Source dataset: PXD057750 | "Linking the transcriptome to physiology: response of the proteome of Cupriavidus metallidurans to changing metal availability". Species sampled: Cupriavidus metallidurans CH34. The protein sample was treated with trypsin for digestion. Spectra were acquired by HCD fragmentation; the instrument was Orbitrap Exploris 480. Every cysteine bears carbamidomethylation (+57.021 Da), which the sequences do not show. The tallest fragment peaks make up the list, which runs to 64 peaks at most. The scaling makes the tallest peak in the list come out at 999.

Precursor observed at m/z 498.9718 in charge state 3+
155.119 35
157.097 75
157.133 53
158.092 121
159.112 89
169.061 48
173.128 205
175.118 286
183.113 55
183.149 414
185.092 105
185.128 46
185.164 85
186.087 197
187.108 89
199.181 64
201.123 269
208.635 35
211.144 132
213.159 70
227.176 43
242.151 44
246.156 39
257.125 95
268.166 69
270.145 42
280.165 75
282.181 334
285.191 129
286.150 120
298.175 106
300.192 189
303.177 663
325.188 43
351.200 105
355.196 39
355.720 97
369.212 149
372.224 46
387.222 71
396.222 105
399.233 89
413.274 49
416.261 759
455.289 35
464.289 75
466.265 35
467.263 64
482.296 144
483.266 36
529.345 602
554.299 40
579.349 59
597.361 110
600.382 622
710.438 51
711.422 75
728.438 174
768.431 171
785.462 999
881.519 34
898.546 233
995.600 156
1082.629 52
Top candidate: LSVLSPIGQALLGAR
Estimated confidence: 99%
Runners-up: none found
Molecular formula: C67H119N19O19 | Precursor error: +0.4 ppm | Bonds covered: 13 of 14 | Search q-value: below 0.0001 | Protein: Regulator of nucleoside diphosphate kinase (rnk, Q1LHP9) | Protein positions: 97-111 | Protein's organism: Cupriavidus metallidurans | Measured neutral mass: 1493.894 Da
Identified fragments: y8 at 785.46; y4 at 416.26; y3 at 303.18; y6 at 600.38; y5 at 529.35; internal PI-CO at 183.15; b3-H2O at 282.18; y1 at 175.12; b2 at 201.12; y9 at 898.55; a2 at 173.13; internal GQ at 186.09; b3 at 300.19; y7 at 728.44; y8-NH3 at 768.43; y10 at 995.60; b5-H2O at 482.30; internal PI at 211.14; y1-NH3 at 158.09; y3-NH3 at 286.15; b6 at 597.36; internal LSP at 298.18; internal SP at 185.09; internal PIGQ at 396.22; internal GQA at 257.13; y4-NH3 at 399.23; internal SV at 187.11; internal SV-CO at 159.11; internal VL-CO at 185.16; internal LSP-H2O at 280.17; internal SP-CO at 157.10; internal SVLS at 387.22; internal VL at 213.16; internal PIG at 268.17; internal LL-CO at 199.18; internal PIGQA at 467.26; b6-H2O at 579.35; b2-H2O at 183.11; internal AL-CO at 157.13; y11 at 1082.63; b7 at 710.44; b4 at 413.27; internal AL at 185.13; internal LGA at 242.15; internal LL at 227.18; y2 at 246.16; internal SPIG at 355.20; y4^2 at 208.64; y9-NH3 at 881.52